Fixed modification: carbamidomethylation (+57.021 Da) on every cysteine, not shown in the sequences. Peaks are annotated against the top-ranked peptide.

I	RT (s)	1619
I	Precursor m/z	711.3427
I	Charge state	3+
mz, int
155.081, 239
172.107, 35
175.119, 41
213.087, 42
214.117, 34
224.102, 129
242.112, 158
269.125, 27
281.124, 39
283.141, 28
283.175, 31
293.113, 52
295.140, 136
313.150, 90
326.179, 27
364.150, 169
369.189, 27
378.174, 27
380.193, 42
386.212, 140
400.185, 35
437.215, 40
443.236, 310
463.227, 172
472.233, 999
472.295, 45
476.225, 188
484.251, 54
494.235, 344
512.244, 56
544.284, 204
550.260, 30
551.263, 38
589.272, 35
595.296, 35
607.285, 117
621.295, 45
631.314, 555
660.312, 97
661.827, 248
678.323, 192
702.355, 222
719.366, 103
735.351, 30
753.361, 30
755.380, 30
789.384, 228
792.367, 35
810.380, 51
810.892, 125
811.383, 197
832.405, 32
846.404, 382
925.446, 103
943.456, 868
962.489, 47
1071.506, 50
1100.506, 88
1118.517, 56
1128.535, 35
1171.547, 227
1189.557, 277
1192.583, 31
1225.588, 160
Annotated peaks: 175.119 (y1), 386.212 (y4), 443.236 (y5), 544.284 (y6), 631.314 (y7), 702.355 (y8), 789.384 (y9), 846.404 (y10), 943.456 (y11), 472.233 (y11²⁺), 1071.506 (y13), 1128.535 (y14), 1225.588 (y15), 661.827 (y16²⁺), 810.892 (y20²⁺), 512.244 (b7), 753.361 (b10), 810.380 (b11), 1118.517 (b15), 1189.557 (b16), 369.189 (y4-NH3), 925.446 (y11-H2O), 463.227 (y11-H2O²⁺), 494.235 (b7-H2O), 551.263 (b8-H2O), 792.367 (b11-H2O), 1100.506 (b15-H2O), 1171.547 (b16-H2O), 484.251 (a7), 155.081 (int. GP), 214.117 (int. GVG), 224.102 (int. SGP-H2O), 242.112 (int. SGP), 269.125 (int. GPGG), 283.141 (int. PGGA), 313.150 (int. APGS), 380.193 (int. PPGGA), 437.215 (int. PGGAPG)
Top candidate: GGSGPGVGPSGPPGGAPGSASTGPGGR (prob. 0.99)
Molecular formula: C87H138N30O33; Monoisotopic mass: 2131.0043 Da; Precursor error: +0.9 ppm; Intensity explained: 79%; Bonds covered: 16 of 26; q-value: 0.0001; Source protein: Splicing factor 3B subunit 4 (TGGT1_224580, S7UWB1); Observed mass: 2131.006 Da; Residues whose order the peaks leave open: G1-V7, G8-S10, P24-G26

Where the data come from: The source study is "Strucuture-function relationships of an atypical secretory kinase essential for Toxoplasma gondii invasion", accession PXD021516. Sample species: Toxoplasma gondii GT1. Proteolytic enzyme: trypsin. Which instrument? Q Exactive Plus.